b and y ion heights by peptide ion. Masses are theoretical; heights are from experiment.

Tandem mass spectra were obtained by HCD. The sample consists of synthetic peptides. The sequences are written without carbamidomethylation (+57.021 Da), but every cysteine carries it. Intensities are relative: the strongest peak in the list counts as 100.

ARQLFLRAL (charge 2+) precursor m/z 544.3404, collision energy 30
132.102;12.0 y1+
203.139;20.0 y2+
228.146;40.0 b2+
356.204;16.0 b3+
359.240;16.0 y3+
365.224;4.0 b6++
443.275;100.0 b7++
469.288;16.0 b4+
472.324;20.0 y4+
478.793;24.0 b8++
508.822;8.0 y8++
616.357;36.0 b5+
619.393;56.0 y5+
729.441;36.0 b6+
732.477;40.0 y6+
860.535;84.0 y7+

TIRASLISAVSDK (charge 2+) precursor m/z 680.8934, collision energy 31
147.113;77.8 y1+
262.140;44.4 y2+
349.172;100.0 y3+
448.240;22.2 y4+
457.277;11.1 b9++
519.277;11.1 y5+
606.309;33.3 y6+
755.477;33.3 b7+
842.509;22.2 b8+
913.547;66.7 b9+
1012.615;66.7 b10+
1099.647;22.2 b11+
1214.674;44.4 b12+

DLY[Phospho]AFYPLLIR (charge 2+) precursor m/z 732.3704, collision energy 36
175.119;32.0 y1+
229.118;32.0 b2+
288.203;10.0 y2+
401.287;8.0 y3+
472.148;50.0 b3+
543.185;19.0 b4+
611.424;100.0 y5+
774.487;57.0 y6+
921.556;54.0 y7+
992.593;57.0 y8+
1235.622;35.0 y9+

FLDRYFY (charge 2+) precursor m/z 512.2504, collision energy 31
182.081;33.0 y1+
261.160;8.0 b2+
329.150;7.0 y2+
532.288;12.0 b4+
648.314;11.0 y4+
695.351;19.0 b5+
763.341;100.0 y5+
842.420;25.0 b6+
876.425;40.0 y6+

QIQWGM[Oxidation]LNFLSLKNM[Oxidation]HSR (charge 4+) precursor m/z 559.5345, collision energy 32
175.119;32.2 y1+
242.150;25.0 b2+
262.151;10.7 y2+
330.171;10.7 y8+++
370.208;14.3 b3+
394.695;21.4 y6++
399.210;14.3 y3+
451.237;21.4 y7++
494.753;100.0 y8++
546.245;7.1 y4+
551.295;89.3 y9++
556.288;10.7 b4+
613.309;28.6 b5+
622.643;7.1 y15+++
624.830;96.4 y10++
660.288;32.2 y5+
681.851;57.1 y11++
738.393;60.7 y12++
760.345;21.4 b6+
788.383;17.9 y6+
811.911;7.1 y13++
840.421;14.3 y14++
901.467;10.7 y7+
988.499;17.9 y8+
1248.652;7.1 y10+

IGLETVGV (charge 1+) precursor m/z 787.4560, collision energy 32
118.086;3.4 y1+
171.113;93.2 b2+
175.108;30.5 y2+
274.176;27.1 y3+
284.197;86.4 b3+
375.224;23.7 y4+
413.239;100.0 b4+
504.266;10.2 y5+
514.287;69.5 b5+
613.356;39.0 b6+
617.350;3.4 y6+
670.377;16.9 b7+

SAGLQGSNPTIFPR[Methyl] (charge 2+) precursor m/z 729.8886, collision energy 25
189.135;3.0 y1+
216.098;29.0 b3+
286.187;22.0 y2+
329.182;23.0 b4+
433.256;54.0 y3+
457.241;15.0 b5+
565.801;13.0 y10++
622.343;6.0 y11++
647.388;5.0 y5+
715.337;7.0 b8+
744.440;87.0 y6+
858.483;33.0 y7+
945.515;24.0 y8+
1002.537;100.0 y9+
1026.521;6.0 b11+
1130.595;47.0 y10+

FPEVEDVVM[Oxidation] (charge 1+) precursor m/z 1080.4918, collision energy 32
166.053;19.0 y1+
245.128;32.0 b2+
265.122;20.0 y2+
374.171;67.0 b3+
473.239;32.0 b4+
602.282;25.0 b5+
717.309;100.0 b6+
816.377;32.0 b7+
915.446;10.0 b8+
933.423;3.0 y8+

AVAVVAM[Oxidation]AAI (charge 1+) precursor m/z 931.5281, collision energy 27
171.113;7.0 b2+
242.150;33.0 b3+
274.176;3.0 y3+
341.218;100.0 b4+
421.212;16.0 y4+
440.287;44.0 b5+
492.249;18.0 y5+
511.324;45.0 b6+
591.317;9.0 y6+
658.359;40.0 b7+
690.385;3.0 y7+
729.396;49.0 b8+
761.423;2.0 y8+
800.433;22.0 b9+

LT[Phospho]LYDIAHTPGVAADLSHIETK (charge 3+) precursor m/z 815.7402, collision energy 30
147.113;21.0 y1+
248.160;43.0 y2+
295.105;20.0 b2+
377.203;26.0 y3+
414.235;15.0 y7++
471.748;7.0 y8++
490.287;20.0 y4+
507.267;26.0 y9++
542.785;33.0 y10++
554.757;8.0 b9++
627.346;26.0 y5+
669.357;100.0 y13++
714.378;73.0 y6+
719.880;37.0 y14++
788.410;49.0 y15++
823.928;38.0 y16++
827.462;33.0 y7+
880.471;42.0 y17++
937.984;53.0 y18++
942.489;65.0 y8+
1013.526;70.0 y9+
1019.516;86.0 y19++
1076.058;40.0 y20++
1084.563;62.0 y10+
1108.507;13.0 b9+
1240.653;14.0 y12+
1337.706;97.0 y13+
1438.754;22.0 y14+

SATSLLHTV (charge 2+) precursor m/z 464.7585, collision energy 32
110.071;61.0 imm H
118.086;8.0 y1+
159.076;100.0 b2+
219.134;26.0 y2+
260.124;19.0 b3+
291.684;3.0 y5++
335.200;4.0 y6++
356.193;99.0 y3+
385.724;4.0 y7++
406.219;5.0 b8++
469.277;40.0 y4+
582.361;36.0 y5+
669.393;61.0 y6+
770.441;47.0 y7+
841.478;3.0 y8+

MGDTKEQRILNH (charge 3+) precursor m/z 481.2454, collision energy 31
156.077;100.0 y1+
189.069;6.0 b2+
270.120;8.0 y2+
304.096;5.0 b3+
383.204;3.0 y3+
390.727;9.0 y6++
405.144;2.0 b4+
455.249;8.0 y7++
473.724;2.0 b8++
496.288;1.0 y4+
519.296;7.0 y8++
569.820;25.0 y9++
586.808;3.0 b10++
627.333;14.0 y10++
643.830;8.0 b11++
655.844;68.0 y11++
662.281;3.0 b6+
780.448;3.0 y6+
909.490;4.0 y7+

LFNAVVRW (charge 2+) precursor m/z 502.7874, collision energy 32
205.097;4.0 y1+
261.160;14.0 b2+
361.198;5.0 y2+
375.203;6.0 b3+
446.240;3.0 b4+
460.267;17.0 y3+
559.335;25.0 y4+
630.372;27.0 y5+
744.415;100.0 y6+
800.478;2.0 b7+
891.484;21.0 y7+